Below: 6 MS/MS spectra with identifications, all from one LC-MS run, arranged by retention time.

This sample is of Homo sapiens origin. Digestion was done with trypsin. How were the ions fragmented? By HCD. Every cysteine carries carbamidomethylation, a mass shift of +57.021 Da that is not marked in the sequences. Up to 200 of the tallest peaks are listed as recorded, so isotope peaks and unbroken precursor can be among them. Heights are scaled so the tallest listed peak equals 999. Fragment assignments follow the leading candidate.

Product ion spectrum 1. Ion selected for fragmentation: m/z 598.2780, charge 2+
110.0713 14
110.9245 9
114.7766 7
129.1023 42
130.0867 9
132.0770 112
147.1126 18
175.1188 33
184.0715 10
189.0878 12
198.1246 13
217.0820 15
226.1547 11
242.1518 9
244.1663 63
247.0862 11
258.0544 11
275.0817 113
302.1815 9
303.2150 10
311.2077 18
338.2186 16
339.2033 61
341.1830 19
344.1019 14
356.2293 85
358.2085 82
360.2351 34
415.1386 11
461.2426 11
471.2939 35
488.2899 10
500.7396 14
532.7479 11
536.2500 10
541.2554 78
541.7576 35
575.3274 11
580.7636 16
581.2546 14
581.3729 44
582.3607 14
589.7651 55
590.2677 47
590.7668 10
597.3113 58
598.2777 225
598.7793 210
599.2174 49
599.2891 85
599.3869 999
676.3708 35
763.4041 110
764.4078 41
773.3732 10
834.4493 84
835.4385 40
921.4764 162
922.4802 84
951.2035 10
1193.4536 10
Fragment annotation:
y1 +K	147.1126
y2 +R	303.2150
y3 +G	360.2351
y4 +Q	488.2899
y5 +S	575.3274
y6 +T	676.3708
y7 +S	763.4041
y8 +A	834.4493
y9 +S	921.4764
y9++	461.2426
y10++ +C	541.2554
b2 +NC	275.0817
y1-H2O	129.1023
y1-NH3	130.0867
y10-NH3++	532.7479
b2-NH3	258.0544
b3-H2O	344.1019
b4-H2O	415.1386
a2	247.0862
precursor-NH3++	589.7651
precursor++	598.2777
internal ST	189.0878
y10++ isotope	541.7576
precursor-NH3++ isotope	590.2677
precursor-NH3++ 2nd isotope	590.7668
precursor++ isotope	598.7793
y7 isotope	764.4078
y9 isotope	922.4802
Sequence: NCSASTSQGRK (near certain, 99%)
Monoisotopic mass: 1194.5411 Da
Intensity explained: 43%
Bond coverage: 10 of 10

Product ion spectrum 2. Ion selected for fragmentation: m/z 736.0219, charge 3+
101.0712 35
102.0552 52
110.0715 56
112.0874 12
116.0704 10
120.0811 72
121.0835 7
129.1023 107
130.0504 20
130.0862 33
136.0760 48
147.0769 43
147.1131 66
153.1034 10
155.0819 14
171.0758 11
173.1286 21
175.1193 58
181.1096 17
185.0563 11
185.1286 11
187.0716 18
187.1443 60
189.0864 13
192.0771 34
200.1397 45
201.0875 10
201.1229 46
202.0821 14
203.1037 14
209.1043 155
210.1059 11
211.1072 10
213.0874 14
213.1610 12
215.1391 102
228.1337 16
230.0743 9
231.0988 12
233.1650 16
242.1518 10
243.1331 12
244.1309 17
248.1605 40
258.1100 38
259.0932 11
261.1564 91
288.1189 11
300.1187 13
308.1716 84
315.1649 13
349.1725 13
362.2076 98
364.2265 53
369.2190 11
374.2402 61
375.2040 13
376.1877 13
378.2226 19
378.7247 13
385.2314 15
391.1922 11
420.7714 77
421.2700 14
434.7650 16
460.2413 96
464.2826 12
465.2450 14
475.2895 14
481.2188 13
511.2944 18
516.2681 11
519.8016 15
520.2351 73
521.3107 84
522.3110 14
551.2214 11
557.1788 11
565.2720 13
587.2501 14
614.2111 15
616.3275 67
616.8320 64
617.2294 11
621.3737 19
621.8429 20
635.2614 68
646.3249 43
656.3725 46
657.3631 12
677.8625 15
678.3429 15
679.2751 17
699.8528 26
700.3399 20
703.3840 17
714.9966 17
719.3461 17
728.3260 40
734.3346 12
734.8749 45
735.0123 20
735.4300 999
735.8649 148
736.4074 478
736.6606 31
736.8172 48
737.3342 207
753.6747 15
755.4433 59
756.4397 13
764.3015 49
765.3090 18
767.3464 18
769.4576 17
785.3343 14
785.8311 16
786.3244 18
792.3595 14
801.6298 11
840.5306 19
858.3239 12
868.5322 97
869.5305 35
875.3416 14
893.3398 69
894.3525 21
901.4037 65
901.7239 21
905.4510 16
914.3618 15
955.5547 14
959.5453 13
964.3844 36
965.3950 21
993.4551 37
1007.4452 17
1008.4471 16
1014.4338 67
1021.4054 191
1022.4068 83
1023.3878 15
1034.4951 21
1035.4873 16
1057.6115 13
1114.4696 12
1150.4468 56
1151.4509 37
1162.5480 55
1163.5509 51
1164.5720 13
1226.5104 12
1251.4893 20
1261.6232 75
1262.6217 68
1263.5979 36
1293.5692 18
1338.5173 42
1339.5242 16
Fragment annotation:
y1 +K	147.1131
y3 +SD	349.1725
y5 +GN	520.2351
y6 +N[Deamidated]	635.2614
y7 +E	764.3015
y8 +E	893.3398
y9 +A	964.3844
y10 +G	1021.4054
y11 +E	1150.4468
y12 +T	1251.4893
y13 +S	1338.5173
b5	656.3725
b6 +V	755.4433
b6++	378.2226
b7 +L	868.5322
b7++	434.7650
b8 +S	955.5547
b11++ +TEG	621.8429
b12++ +A	657.3631
y1-H2O	129.1023
y1-NH3	130.0862
y2-H2O	244.1309
y8-H2O	875.3416
b6-H2O++	369.2190
b9-H2O++	519.8016
a7	840.5306
internal EGA	258.1100
internal TEG	288.1189
imm. E	102.0552
imm. R-NH3	112.0874
b6++ isotope	378.7247
b6 isotope	756.4397
y7 isotope	765.3090
b7 isotope	869.5305
y9 isotope	965.3950
y10 isotope	1022.4068
y11 isotope	1151.4509
y13 isotope	1339.5242
Sequence: RKLEEVLSTEGAEEN[Deamidated]GNSDK (near certain, 99%)
Monoisotopic mass: 2205.0397 Da
Intensity explained: 23%
Bond coverage: 13 of 19

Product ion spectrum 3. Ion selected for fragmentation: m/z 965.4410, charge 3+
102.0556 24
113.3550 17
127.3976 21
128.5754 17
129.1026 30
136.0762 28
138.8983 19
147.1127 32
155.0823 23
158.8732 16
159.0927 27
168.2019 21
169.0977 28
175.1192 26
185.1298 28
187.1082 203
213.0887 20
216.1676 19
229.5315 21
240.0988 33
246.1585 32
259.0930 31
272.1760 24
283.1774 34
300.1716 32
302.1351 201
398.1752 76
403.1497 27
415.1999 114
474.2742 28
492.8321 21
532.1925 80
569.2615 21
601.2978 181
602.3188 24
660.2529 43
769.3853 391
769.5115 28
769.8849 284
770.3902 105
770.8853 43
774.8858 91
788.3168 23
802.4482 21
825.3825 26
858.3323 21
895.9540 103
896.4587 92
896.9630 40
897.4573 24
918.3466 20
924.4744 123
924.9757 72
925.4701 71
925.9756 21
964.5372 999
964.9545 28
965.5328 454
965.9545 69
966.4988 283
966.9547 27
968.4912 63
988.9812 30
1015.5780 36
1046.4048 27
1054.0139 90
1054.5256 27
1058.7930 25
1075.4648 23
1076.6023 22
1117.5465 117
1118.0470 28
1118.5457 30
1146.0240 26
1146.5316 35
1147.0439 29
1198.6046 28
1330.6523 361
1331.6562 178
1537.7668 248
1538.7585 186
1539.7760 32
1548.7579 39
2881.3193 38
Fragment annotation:
y1 +R	175.1192
y2 +A	246.1585
y4 +VE	474.2742
y5 +Q	602.3188
y14	1537.7668
y14++	769.3853
y17++ +PGV	895.9540
y18++ +G	924.4744
y19++ +E	988.9812
y22++ +GAE	1117.5465
b4	403.1497
b5 +E	532.1925
b6 +Q	660.2529
b8 +GA	788.3168
b10 +EE	1046.4048
imm. E	102.0556
y14++ isotope	769.8849
y14++ 2nd isotope	770.3902
y14++ 3rd isotope	770.8853
y17++ isotope	896.4587
y17++ 2nd isotope	896.9630
y17++ 3rd isotope	897.4573
y18++ isotope	924.9757
y18++ 2nd isotope	925.4701
y18++ 3rd isotope	925.9756
y22++ isotope	1118.0470
y22++ 2nd isotope	1118.5457
y14 isotope	1538.7585
Sequence: SGEEEQGAEEGPGVPAATTEDHIQVEAR with an M+1 precursor (very likely, 90%)
Monoisotopic mass: 2892.3010 Da
Intensity explained: 34%
Bond coverage: 12 of 27

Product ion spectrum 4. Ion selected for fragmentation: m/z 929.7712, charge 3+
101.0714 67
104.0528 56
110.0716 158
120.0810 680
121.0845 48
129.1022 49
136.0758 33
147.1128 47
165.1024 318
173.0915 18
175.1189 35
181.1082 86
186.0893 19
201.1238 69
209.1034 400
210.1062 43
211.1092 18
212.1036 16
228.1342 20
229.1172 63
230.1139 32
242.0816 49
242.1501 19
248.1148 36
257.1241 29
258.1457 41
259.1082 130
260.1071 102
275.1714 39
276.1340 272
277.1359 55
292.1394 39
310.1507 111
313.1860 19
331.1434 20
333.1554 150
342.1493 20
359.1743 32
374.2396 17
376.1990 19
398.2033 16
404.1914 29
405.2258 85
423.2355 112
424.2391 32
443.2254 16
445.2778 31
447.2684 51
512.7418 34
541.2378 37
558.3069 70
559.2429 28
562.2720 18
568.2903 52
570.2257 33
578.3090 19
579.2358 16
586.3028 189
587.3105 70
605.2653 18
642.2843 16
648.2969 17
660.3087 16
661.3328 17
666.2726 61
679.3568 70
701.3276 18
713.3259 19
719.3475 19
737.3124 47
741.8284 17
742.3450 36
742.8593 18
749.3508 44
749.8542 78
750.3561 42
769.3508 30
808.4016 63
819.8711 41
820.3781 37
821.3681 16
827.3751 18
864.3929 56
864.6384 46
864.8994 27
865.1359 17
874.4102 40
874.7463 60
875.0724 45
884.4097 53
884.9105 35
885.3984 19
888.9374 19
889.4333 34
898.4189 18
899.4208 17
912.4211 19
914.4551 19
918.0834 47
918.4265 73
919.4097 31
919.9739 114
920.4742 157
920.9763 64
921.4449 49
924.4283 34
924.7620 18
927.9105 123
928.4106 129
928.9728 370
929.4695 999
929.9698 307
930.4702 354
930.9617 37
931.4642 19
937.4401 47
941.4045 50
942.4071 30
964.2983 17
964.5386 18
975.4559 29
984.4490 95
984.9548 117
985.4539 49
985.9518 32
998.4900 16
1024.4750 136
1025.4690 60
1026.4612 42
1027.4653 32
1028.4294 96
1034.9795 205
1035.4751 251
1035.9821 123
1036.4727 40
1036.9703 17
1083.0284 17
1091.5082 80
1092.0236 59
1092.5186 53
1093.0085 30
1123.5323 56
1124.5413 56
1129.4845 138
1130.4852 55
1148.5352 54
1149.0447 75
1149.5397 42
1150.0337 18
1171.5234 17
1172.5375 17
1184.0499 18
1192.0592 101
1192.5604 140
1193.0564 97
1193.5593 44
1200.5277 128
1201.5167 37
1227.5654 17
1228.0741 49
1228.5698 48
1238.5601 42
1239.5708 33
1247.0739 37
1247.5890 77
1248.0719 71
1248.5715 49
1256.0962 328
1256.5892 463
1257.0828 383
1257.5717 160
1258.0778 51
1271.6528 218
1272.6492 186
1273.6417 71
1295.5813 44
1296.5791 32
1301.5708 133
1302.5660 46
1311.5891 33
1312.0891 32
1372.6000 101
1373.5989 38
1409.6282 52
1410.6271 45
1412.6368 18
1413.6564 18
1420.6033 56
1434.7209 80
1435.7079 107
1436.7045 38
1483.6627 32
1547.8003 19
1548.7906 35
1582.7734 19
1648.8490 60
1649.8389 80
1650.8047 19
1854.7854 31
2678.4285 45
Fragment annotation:
y1 +K	147.1128
y4 +GSR	447.2684
y5 +M	578.3090
y6 +T	679.3568
y7 +E	808.4016
y8 +E	937.4401
y9 +S	1024.4750
y9++	512.7418
y10 +V	1123.5323
y10++	562.2720
y11 +D	1238.5601
y12 +G	1295.5813
y12++	648.2969
y13 +N	1409.6282
y14++ +Q	769.3508
y15++ +T	819.8711
y16++ +E	884.4097
y17 +S	1854.7854
y17++	927.9105
y18++ +L	984.4490
y19++ +T	1034.9795
y20++ +L	1091.5082
y21++ +N	1148.5352
y22++ +S	1192.0592
y23++ +A	1227.5654
y24++ +G	1256.0962
b2 +FQ	276.1340
b3 +G	333.1554
b4 +A	404.1914
b6 +SN	605.2653
y1-H2O	129.1022
y6-H2O	661.3328
y17-NH3++	919.4097
y18-H2O++	975.4559
y24-H2O++	1247.0739
y24-NH3++	1247.5890
b2-NH3	259.1082
b7-NH3	701.3276
b9-H2O	914.4551
b25-H2O++	1311.5891
a4	376.1990
internal QGA	257.1241
imm. Q	101.0714
imm. M	104.0528
imm. F	120.0810
imm. F isotope	121.0845
b2 isotope	277.1359
y15++ isotope	820.3781
y16++ isotope	884.9105
y17++ isotope	928.4106
y18++ isotope	984.9548
y18++ 2nd isotope	985.4539
y18++ 3rd isotope	985.9518
y19++ isotope	1035.4751
y19++ 2nd isotope	1035.9821
y10 isotope	1124.5413
y21++ isotope	1149.0447
y21++ 2nd isotope	1149.5397
y21++ 3rd isotope	1150.0337
y22++ isotope	1192.5604
y22++ 2nd isotope	1193.0564
y22++ 3rd isotope	1193.5593
y23++ isotope	1228.0741
y23++ 2nd isotope	1228.5698
y11 isotope	1239.5708
y24++ isotope	1256.5892
y24++ 2nd isotope	1257.0828
y12 isotope	1296.5791
b25-H2O++ isotope	1312.0891
y13 isotope	1410.6271
Sequence: FQGASNLTLSETQNGDVSEETMGSRK with an M+1 precursor (very likely, 90%)
Monoisotopic mass: 2785.2825 Da
Intensity explained: 40%
Bond coverage: 22 of 25

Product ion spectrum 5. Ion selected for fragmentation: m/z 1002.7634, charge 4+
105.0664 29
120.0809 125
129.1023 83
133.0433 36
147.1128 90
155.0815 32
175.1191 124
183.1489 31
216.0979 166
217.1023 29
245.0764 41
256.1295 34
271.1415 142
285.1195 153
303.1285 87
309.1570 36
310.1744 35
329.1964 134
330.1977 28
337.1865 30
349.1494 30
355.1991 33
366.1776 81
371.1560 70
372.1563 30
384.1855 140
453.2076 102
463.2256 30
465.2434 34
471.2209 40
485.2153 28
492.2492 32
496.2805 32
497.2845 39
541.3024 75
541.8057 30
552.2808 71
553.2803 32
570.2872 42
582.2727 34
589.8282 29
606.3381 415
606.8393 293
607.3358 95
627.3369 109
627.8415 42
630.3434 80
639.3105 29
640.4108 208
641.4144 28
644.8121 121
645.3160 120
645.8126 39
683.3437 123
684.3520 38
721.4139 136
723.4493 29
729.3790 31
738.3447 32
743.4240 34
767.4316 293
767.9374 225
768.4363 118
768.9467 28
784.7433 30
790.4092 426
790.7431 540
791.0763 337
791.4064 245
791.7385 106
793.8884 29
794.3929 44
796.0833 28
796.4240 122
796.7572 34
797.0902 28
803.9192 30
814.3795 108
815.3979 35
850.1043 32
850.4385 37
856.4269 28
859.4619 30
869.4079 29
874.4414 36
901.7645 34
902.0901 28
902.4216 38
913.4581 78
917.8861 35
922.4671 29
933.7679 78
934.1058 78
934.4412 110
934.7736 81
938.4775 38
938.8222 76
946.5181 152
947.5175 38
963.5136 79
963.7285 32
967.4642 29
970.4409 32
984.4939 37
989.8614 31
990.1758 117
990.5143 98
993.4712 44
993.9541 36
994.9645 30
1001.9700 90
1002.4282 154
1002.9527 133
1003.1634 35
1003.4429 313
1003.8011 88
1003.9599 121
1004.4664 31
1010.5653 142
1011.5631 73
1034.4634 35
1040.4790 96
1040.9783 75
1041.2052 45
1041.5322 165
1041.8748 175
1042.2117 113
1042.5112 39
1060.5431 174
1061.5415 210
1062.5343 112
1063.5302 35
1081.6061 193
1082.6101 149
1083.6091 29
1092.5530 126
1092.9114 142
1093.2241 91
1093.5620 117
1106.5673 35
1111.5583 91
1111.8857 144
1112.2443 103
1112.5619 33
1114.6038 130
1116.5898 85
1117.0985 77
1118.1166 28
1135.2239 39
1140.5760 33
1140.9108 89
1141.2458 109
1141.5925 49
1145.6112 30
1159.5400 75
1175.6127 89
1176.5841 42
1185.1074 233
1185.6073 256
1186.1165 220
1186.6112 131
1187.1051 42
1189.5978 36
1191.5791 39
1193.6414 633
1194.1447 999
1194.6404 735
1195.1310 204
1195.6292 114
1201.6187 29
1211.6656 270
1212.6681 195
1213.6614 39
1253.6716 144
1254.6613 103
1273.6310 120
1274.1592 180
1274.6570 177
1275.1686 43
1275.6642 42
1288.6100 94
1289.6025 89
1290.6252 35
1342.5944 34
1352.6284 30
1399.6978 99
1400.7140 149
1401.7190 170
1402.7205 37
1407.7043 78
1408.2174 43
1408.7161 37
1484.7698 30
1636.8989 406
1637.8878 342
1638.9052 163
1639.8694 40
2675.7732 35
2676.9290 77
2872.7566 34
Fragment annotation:
y1 +R	175.1191
y6	721.4139
y8 +PQ	946.5181
y10 +PA	1114.6038
y11 +P	1211.6656
y11++	606.3381
y20++	1116.5898
y22++ +PG	1193.6414
y22+++	796.0833
y23++ +C	1273.6310
y26+++ +PGL	938.4775
y28+++ +PG	989.8614
y30+++ +PG	1041.2052
y32+++ +PG	1092.5530
y33+++ +G	1111.5583
y34+++ +S	1140.5760
b2 +SQ	216.0979
b3 +S	303.1285
b12	1040.4790
y8-NH3++	465.2434
y22-NH3++	1185.1074
b3-H2O	285.1195
b4-H2O	384.1855
b5-H2O	471.2209
b6-H2O	570.2872
b10-NH3	869.4079
b14-H2O	1176.5841
internal NPP	309.1570
internal PGPN	366.1776
internal PGPGPG	463.2256
imm. C(cam)	133.0433
b2 isotope	217.1023
y11++ isotope	606.8393
y11++ 2nd isotope	607.3358
y22+++ isotope	796.4240
y22+++ 2nd isotope	796.7572
y22+++ 3rd isotope	797.0902
y8 isotope	947.5175
y30+++ isotope	1041.5322
y30+++ 2nd isotope	1041.8748
y30+++ 3rd isotope	1042.2117
y33+++ isotope	1111.8857
y20++ isotope	1117.0985
y34+++ isotope	1140.9108
y34+++ 2nd isotope	1141.2458
y22-NH3++ isotope	1185.6073
y22-NH3++ 2nd isotope	1186.1165
y22-NH3++ 3rd isotope	1186.6112
y22++ isotope	1194.1447
y22++ 2nd isotope	1194.6404
y11 isotope	1212.6681
y11 2nd isotope	1213.6614
Sequence: SQSVSVSGPGPGPGPGLCPGPNVLLNQQNPPAPQPQHLAR with an M+1 precursor (very likely, 90%)
Monoisotopic mass: 4006.0232 Da
Intensity explained: 38%
Bond coverage: 16 of 39

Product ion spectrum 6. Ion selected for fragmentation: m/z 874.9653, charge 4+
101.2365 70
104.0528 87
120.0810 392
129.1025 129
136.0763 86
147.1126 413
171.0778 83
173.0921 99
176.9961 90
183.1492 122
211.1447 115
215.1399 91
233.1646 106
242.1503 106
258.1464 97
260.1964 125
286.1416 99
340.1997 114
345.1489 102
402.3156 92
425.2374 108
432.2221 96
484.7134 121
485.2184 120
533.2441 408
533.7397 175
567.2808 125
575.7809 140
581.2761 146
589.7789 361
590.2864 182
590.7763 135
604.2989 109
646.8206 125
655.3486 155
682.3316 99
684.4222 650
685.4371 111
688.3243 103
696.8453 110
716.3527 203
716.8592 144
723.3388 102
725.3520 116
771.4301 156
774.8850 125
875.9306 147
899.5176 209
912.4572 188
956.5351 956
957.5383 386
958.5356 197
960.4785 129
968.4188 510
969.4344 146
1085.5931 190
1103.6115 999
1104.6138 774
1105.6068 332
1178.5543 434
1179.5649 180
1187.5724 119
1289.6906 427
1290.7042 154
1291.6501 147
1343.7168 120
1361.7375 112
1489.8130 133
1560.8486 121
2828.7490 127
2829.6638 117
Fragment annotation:
y1 +K	147.1126
y2 +I	260.1964
y6	684.4222
y8 +NT	899.5176
y9 +G	956.5351
y10 +F	1103.6115
y12 +SV	1289.6906
b7	723.3388
b9 +MN	968.4188
b9++	484.7134
b10++ +P	533.2441
b11 +L	1178.5543
b11++	589.7789
b12 +I	1291.6501
b13++ +T	696.8453
b14++ +G	725.3520
b15++ +V	774.8850
b18++ +FGA	912.4572
y1-H2O	129.1025
y10-H2O	1085.5931
y13-NH3	1343.7168
y16-H2O++	771.4301
b11-NH3++	581.2761
b13-NH3++	688.3243
b14-H2O++	716.3527
b19-NH3++	960.4785
internal PL-CO	183.1492
internal PL	211.1447
internal IT	215.1399
internal GAI	242.1503
internal PLDV	425.2374
internal PNKPMN	682.3316
imm. M	104.0528
imm. F	120.0810
b9++ isotope	485.2184
b14-H2O++ isotope	716.8592
y9 isotope	957.5383
y9 2nd isotope	958.5356
y10 isotope	1104.6138
b11 isotope	1179.5649
y12 isotope	1290.7042
Sequence: GDNPNKPMNPLITGVFGAIAGAASVFGNTPLDVIK with an M+1 precursor (very likely, 90%)
Monoisotopic mass: 3494.8232 Da
Intensity explained: 74%
Bond coverage: 16 of 34